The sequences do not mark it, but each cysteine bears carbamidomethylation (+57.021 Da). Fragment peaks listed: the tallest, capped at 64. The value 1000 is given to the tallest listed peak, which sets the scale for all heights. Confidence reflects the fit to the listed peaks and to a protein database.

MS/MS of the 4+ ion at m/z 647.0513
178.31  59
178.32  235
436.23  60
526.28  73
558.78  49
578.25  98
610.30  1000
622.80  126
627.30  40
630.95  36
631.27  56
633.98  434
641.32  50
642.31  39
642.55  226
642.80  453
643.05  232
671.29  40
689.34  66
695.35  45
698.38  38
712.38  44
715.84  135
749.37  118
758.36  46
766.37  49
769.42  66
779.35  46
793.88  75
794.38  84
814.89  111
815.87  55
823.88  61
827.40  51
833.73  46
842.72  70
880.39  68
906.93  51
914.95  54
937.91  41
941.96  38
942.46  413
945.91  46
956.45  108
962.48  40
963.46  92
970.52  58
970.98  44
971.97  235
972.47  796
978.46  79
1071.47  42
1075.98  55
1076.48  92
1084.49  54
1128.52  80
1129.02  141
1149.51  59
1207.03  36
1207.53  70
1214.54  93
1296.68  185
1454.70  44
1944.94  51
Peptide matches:
  RDFYIDEDTWQAAVIDHYDGR - high
Mods: none
Calculated monoisotopic mass: 2584.1619 Da
Bond coverage: 14 of 20
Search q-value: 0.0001
Precursor neutral mass: 2584.176 Da
Fragment annotation: c3 at 436.23; y10++ at 558.78; b9++ at 578.25; y11++ at 622.80; y16+++ at 630.95; z5 at 631.27; parent-H2O++++ at 642.55; parent-NH3++++ at 642.80; parent-NH3++++ iso1 at 643.05; b10++ at 671.29; b5 at 695.35; c5 at 712.38; y12++ at 715.84; z13++ at 758.36; y13++ at 766.37; c12++ at 779.35; z14++ at 815.87; y14++ at 823.88; c6 at 827.40; z15++ at 880.39; z16++ at 937.91; y16++ at 945.91; c7 at 956.45; c16++ at 978.46; c8 at 1071.47; z18++ at 1075.98; z18++ iso1 at 1076.48; c18++ at 1128.52; c18++ iso1 at 1129.02; z19++ at 1149.51; z20++ at 1207.03; z20++ iso1 at 1207.53; c20++ at 1214.54

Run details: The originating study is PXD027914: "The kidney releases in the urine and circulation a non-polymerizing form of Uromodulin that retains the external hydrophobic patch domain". Sample conditions: organism: Homo sapiens; method: Orbitrap Fusion Lumos, trypsin digest, EThcD. The proteins were cleaved with trypsin. Method used for fragmentation: EThcD.